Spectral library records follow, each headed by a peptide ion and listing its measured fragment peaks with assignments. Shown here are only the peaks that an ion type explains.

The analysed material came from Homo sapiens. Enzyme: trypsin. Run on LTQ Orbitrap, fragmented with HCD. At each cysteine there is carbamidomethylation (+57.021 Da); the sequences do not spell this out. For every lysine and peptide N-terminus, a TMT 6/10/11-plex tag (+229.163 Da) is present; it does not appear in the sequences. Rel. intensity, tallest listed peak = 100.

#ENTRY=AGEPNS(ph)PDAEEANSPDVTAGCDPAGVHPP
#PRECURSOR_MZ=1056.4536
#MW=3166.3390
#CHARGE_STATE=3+
{110.071, 5%} = immonium H, {185.092, 6%} = internal SP, {201.087, 6%} = internal AE, {202.082, 8%} = internal NS, {213.087, 57%} = internal PD,
{213.123, 59%} = y2, {230.170, 7%} = intact tag, {259.093, 5%} = internal EE, {282.109, 8%} = internal SPD-H2O, {294.157, 7%} = internal GVH,
{300.119, 17%} = internal SPD, {301.208, 15%} = b1, {312.155, 20%} = internal PDV, {332.170, 6%} = y3-H2O, {350.182, 36%} = y3,
{358.228, 5%} = b2, {413.201, 7%} = internal PDVT, {459.277, 7%} = a3, {462.247, 40%} = internal PAGVH, {487.271, 100%} = b3,
{506.271, 14%} = y5, {542.211, 6%} = internal PDAEE, {674.361, 64%} = y7, {698.368, 36%} = b5, {745.341, 6%} = y15++,
{767.388, 94%} = b6-H3PO4, {789.391, 5%} = y8, {865.364, 18%} = b6, {949.419, 7%} = y9, {979.468, 7%} = b8-H3PO4,
{1006.437, 38%} = y10, {1050.506, 12%} = b9-H3PO4, {1077.468, 32%} = y11, {1148.482, 6%} = b9, {1178.524, 32%} = y12,
{1308.591, 14%} = b11-H3PO4, {1489.672, 14%} = y15, {1493.663, 5%} = b13-H3PO4
How sure: 99%

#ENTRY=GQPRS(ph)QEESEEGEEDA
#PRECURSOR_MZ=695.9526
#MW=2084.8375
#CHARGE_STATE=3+
{102.055, 52%} = immonium E, {187.071, 59%} = y2-H2O, {189.086, 12%} = internal ES-CO, {199.071, 12%} = internal ES-H2O, {205.082, 60%} = y2,
{217.081, 32%} = internal ES, {227.066, 43%} = internal ED-H2O, {230.170, 72%} = intact tag, {245.077, 22%} = internal ED, {316.114, 36%} = y3-H2O,
{415.250, 32%} = b2, {433.244, 14%} = b6-H3PO4++, {546.756, 24%} = b7++, {562.285, 44%} = b8-H3PO4++, {605.804, 32%} = b9-H3PO4++,
{611.276, 61%} = b8++, {645.787, 33%} = b9-H2O++, {670.324, 61%} = b10-H3PO4++, {710.307, 34%} = b10-H2O++, {719.315, 63%} = b10++,
{734.845, 67%} = b11-H3PO4++, {763.355, 76%} = b12-H3PO4++, {783.837, 60%} = b11++, {803.340, 12%} = b12-H2O++, {812.344, 48%} = b12++,
{827.878, 100%} = b13-H3PO4++, {876.865, 38%} = b13++, {892.400, 23%} = b14-H3PO4++
How sure: 99%

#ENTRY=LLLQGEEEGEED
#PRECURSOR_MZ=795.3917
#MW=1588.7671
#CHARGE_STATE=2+
{102.055, 35%} = immonium E, {134.044, 35%} = y1, {159.076, 22%} = internal GE-CO, {169.060, 12%} = internal GE-H2O, {187.071, 69%} = internal GE,
{230.170, 32%} = intact tag, {241.082, 39%} = internal EE-H2O, {245.076, 94%} = y2-H2O, {259.092, 29%} = internal EE, {263.087, 21%} = y2,
{298.103, 44%} = internal GEE-H2O, {315.258, 9%} = a1, {316.113, 27%} = internal GEE, {343.253, 40%} = b1, {428.342, 8%} = a2,
{445.153, 4%} = internal GEEE, {456.337, 68%} = b2, {541.426, 9%} = a3, {569.421, 80%} = b3, {669.483, 11%} = a4,
{697.479, 100%} = b4, {754.501, 33%} = b5, {855.548, 21%} = a6, {883.542, 81%} = b6, {984.592, 17%} = a7,
{1012.585, 64%} = b7, {1113.630, 13%} = a8, {1141.628, 37%} = b8, {1198.649, 25%} = b9, {1299.694, 10%} = a10,
{1327.685, 18%} = b10
How sure: 99%